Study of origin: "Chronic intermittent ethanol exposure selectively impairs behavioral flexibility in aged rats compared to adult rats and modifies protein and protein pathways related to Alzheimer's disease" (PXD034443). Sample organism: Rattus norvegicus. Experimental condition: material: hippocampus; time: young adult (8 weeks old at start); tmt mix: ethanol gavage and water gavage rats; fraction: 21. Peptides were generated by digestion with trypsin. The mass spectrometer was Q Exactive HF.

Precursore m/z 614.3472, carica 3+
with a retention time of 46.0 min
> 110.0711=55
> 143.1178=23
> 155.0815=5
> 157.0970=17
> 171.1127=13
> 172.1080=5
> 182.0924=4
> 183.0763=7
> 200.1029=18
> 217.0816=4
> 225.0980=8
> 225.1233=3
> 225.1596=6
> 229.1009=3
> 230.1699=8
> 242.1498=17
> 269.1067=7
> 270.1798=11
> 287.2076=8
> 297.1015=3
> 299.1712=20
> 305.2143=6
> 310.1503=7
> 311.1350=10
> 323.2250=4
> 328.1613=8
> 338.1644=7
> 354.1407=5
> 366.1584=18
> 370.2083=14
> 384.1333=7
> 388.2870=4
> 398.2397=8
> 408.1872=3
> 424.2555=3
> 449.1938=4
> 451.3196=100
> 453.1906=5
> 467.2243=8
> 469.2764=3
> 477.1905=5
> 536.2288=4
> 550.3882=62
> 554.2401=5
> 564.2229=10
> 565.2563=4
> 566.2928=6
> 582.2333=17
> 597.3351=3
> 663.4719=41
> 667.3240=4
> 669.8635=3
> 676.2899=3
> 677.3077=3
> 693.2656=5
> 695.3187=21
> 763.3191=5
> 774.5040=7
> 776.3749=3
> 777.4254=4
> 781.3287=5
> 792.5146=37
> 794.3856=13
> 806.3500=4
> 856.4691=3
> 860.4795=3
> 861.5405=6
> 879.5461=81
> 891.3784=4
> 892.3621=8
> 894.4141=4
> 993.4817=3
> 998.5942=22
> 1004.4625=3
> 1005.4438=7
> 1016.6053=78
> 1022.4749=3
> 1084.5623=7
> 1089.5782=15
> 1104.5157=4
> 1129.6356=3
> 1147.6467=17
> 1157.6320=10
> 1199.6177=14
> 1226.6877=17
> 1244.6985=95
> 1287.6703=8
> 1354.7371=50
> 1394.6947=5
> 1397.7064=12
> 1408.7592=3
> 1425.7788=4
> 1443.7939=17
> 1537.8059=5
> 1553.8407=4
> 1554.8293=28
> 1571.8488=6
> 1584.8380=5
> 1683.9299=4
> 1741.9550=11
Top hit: VGLQAQPMHSELVK(+304.21)
P(correct): 0.99
Also possible: none
Elemental formula: C75[13C]7H138N20[15N]2O23S
Intensity explained: 77%
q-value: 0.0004
Measured neutral mass: 1840.020 Da
Stretches of unproven order: none
Interpreted peaks:
mz,ion
110.07,H immonium
143.12,int GL-28
157.10,b2
171.11,int GL
172.11,int QA-28
200.10,int QA
217.08,int SE
225.10,int HS
229.10,int PM
242.15,int LQ
269.11,int MH
270.18,b3
299.17,int GLQ
305.21,whole tag
328.16,int QAQ
354.14,int HSE
366.16,int PMH
370.21,int GLQA
398.24,b4
451.32,y1
453.19,int PMHS
467.22,int HSEL
469.28,b5
550.39,y2
582.23,int PMHSE
597.34,b6
663.47,y3
695.32,int PMHSEL
774.50,y4-18
777.43,y11-18^2
792.51,y4
861.54,y5-18
879.55,y5
998.59,y6-18
1016.61,y6
1129.64,y7-18
1147.65,y7
1226.69,y8-18
1244.70,y8
1354.74,y9-18
1425.78,y10-18
1443.79,y10
1553.84,y11-18
1554.83,y11-17
1571.85,y11
1741.96,y13